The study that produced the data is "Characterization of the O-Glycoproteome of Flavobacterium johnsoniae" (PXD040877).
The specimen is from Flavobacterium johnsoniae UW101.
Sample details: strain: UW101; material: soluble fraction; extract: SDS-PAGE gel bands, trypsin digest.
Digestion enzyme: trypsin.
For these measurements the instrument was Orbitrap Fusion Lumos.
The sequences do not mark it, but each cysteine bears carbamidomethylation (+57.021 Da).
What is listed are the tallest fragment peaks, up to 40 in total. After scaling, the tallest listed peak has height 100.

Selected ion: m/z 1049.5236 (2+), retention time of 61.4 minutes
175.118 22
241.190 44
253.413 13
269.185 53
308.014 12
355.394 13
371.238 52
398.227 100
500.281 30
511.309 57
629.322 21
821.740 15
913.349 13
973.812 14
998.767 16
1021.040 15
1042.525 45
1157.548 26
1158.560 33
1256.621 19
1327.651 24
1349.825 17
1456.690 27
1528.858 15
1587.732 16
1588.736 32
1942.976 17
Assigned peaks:
175.118	y1
241.190	a2
269.185	b2
371.238	y3
398.227	b3
500.281	y4
511.309	b4
629.322	y5
1042.525	y8
1157.548	y9
1158.560	y9 13C
1256.621	y10
1327.651	y11
1456.690	y12
1587.732	y13
Ranking:
1. [Acetyl]-IIELMEAVDNWIEEPVR (prob. 85%)
2. other (prob. 15%)
Elemental formula: C94H148N22O30S | Error: -6.0 ppm | Protein's organism: Flavobacterium johnsoniae | Residues whose order the peaks leave open: I1-I2, N10-I12, P15-V16